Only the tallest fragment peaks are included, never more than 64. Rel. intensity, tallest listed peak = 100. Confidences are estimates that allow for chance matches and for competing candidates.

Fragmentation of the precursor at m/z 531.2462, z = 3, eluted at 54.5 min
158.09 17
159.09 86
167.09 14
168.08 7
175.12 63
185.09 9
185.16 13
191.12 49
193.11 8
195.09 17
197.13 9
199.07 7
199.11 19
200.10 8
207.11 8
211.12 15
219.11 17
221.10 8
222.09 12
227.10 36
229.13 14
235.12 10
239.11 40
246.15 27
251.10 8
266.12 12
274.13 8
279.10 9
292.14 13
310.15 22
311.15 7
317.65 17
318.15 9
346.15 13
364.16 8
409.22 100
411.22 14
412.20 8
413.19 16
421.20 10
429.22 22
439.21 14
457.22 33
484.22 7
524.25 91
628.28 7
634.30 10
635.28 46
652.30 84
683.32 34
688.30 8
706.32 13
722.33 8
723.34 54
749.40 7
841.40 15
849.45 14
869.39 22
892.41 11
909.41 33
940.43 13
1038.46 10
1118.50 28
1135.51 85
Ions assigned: 175.12: y1, 246.15: y2, 409.22: y3, 524.25: y4, 652.30: y5, 723.34: y6, 909.41: y7, 1038.46: y8, 1135.51: y9, 219.11: b2, 457.22: b4, 683.32: b6, 869.39: b7, 940.43: b8, 158.09: y1-NH3, 229.13: y2-NH3, 634.30: y5-H2O, 635.28: y5-NH3, 317.65: y5-H2O++, 706.32: y6-NH3, 1118.50: y9-NH3, 628.28: y10-NH3++, 439.21: b4-H2O, 191.12: a2, 429.22: a4, 841.40: a7, 199.11: internal PE-CO, 200.10: internal AQ, 211.12: internal TH-CO, 221.10: internal TH-H2O, 227.10: internal PE, 235.12: internal HP, 239.11: internal TH, 251.10: internal DY-CO, 279.10: internal DY, 292.14: internal ATH-H2O, 310.15: internal ATH, 346.15: internal HPE-H2O, 364.16: internal HPE, 159.09: imm(W)
Sequence: FATHPEWAQDYAR 0.99
Formula: C73H98N20O21; Precursor mass error: -3.0 ppm; Share of listed intensity explained: 83%; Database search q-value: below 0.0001; Source protein: Uncharacterized protein (Rmet_2632, Q1LK17); Position in protein: 72-84; Measured neutral mass: 1590.717 Da

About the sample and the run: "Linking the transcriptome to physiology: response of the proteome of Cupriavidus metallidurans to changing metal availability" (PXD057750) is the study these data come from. The origin of the sample is Cupriavidus metallidurans CH34. Experimental condition: medium: Tris-buffered mineral salt medium with sodium gluconate. Digestion protease: trypsin. Note that the data were acquired on Orbitrap Exploris 480 with HCD fragmentation.